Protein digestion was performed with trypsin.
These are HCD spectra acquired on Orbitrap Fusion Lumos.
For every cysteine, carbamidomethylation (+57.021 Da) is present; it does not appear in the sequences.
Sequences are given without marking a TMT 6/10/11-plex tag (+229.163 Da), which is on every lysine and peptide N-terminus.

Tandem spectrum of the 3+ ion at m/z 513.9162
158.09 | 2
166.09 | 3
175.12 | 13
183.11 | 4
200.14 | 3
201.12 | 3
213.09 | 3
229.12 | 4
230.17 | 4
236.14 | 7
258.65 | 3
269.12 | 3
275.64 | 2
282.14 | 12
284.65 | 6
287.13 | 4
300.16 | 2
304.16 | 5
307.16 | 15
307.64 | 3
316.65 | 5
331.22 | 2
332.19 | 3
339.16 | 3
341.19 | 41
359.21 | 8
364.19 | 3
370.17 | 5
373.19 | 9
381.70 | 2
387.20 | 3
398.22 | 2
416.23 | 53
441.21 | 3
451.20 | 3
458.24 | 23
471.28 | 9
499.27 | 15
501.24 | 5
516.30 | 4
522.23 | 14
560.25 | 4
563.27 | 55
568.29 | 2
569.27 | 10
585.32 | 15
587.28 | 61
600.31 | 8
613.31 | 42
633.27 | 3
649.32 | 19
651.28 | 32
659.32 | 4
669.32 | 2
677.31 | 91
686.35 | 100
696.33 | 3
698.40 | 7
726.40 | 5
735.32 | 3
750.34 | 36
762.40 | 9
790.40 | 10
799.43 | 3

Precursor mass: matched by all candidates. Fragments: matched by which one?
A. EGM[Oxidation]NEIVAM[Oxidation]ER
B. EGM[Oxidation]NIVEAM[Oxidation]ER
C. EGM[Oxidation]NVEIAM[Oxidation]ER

EGM[Oxidation]NIVEAM[Oxidation]ER, option B.

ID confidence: 99%
Assignments:
175.12,y1
304.16,y2
451.20,y3
522.23,y4
651.28,y5
750.34,y6
359.21,b1
416.23,b2
563.27,b3
677.31,b4
790.40,b5
158.09,y1-17
287.13,y2-17
387.20,y3-64
458.24,y4-64
587.28,y5-64
633.27,y5-18
686.35,y6-64
799.43,y7-64
398.22,b2-18
499.27,b3-64
613.31,b4-64
726.40,b5-64
331.22,a1
649.32,a4
762.40,a5
300.16,int. VEA
230.17,tag ion